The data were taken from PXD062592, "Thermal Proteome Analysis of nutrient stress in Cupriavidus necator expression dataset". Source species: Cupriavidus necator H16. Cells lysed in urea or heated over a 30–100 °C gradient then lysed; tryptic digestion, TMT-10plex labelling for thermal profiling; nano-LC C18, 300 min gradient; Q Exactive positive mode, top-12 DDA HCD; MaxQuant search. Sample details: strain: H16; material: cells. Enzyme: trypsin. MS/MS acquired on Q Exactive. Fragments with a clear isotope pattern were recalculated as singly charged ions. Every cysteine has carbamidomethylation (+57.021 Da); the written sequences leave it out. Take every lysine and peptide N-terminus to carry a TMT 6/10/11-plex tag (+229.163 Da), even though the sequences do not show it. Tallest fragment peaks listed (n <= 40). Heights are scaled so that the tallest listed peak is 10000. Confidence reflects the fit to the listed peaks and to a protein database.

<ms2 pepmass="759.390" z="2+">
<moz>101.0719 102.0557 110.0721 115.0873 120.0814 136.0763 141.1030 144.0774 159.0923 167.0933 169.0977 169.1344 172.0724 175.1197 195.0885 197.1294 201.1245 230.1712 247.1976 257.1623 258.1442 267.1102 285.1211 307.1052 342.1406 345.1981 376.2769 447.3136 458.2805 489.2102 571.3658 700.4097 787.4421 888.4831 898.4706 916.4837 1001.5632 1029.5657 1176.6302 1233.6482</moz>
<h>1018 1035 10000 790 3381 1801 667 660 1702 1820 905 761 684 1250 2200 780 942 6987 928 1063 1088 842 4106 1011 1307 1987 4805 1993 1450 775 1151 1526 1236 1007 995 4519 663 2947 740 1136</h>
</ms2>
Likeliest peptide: DLLESELFGHE - 0.99
Modified residues: only the fixed ones
Monoisotopic mass: 1516.7612 Da
Cleavages seen: 9 of 10
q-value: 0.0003
Protein match: DNA-binding transcriptional regulator NtrC (ntrC, Q0K993)
Residues: 199-209
Neutral mass: 1516.765 Da
Cleavage: one end was not made by the enzyme
Ions assigned:
ion	m/z
Imm-E	102.0557
Imm-H	110.0721
Imm-F	120.0814
internal-GH-CO	167.0933
internal-GH	195.0885
intact tag	230.1712
y2-H2O	267.1102
y2	285.1211
y3	342.1406
b1	345.1981
b2	458.2805
y4	489.2102
b3	571.3658
b4	700.4097
b5	787.4421
a6	888.4831
b6-H2O	898.4706
b6	916.4837
b7	1029.5657
b8	1176.6302
b9	1233.6482